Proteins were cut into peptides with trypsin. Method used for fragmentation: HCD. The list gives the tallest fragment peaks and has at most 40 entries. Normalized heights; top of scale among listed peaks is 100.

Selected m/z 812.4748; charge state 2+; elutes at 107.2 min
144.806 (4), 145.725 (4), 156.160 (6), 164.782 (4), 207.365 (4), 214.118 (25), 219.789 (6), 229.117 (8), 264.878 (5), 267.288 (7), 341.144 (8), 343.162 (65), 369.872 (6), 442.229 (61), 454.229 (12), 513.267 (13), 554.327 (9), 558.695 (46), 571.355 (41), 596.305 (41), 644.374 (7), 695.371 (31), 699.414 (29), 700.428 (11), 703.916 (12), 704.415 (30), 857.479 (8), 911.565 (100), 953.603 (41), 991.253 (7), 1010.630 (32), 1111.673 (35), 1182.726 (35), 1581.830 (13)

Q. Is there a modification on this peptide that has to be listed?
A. Yes. On the peptide: carbamylation on the N-terminus.

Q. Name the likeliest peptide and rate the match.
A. [Carbamyl]-AVEVATVVIQPSVLR
Confidence: 99%
Not ruled out: nothing close

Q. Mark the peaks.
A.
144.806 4 n/a
145.725 4 n/a
156.160 6 n/a
164.782 4 n/a
207.365 4 n/a
214.118 25 b2
219.789 6 n/a
229.117 8 int VE
264.878 5 n/a
267.288 7 n/a
341.144 8 n/a
343.162 65 b3
369.872 6 n/a
442.229 61 b4
454.229 12 n/a
513.267 13 b5
554.327 9 y5-NH3
558.695 46 n/a
571.355 41 y5
596.305 41 b6-H2O
644.374 7 n/a
695.371 31 b7-H2O
699.414 29 y6
700.428 11 n/a
703.916 12 n/a
704.415 30 n/a
857.479 8 n/a
911.565 100 y8
953.603 41 n/a
991.253 7 n/a
1010.630 32 y9
1111.673 35 y10
1182.726 35 y11
1581.830 13 n/a

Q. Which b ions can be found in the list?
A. b2, b3, b4 and b5.

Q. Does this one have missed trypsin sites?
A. None were missed.

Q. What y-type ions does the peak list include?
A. y5, y6, y8, y9, y10 and y11.

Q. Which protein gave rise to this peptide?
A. Prostaglandin F2 receptor negative regulator (PTGFRN, Q9P2B2), residues 266 to 280.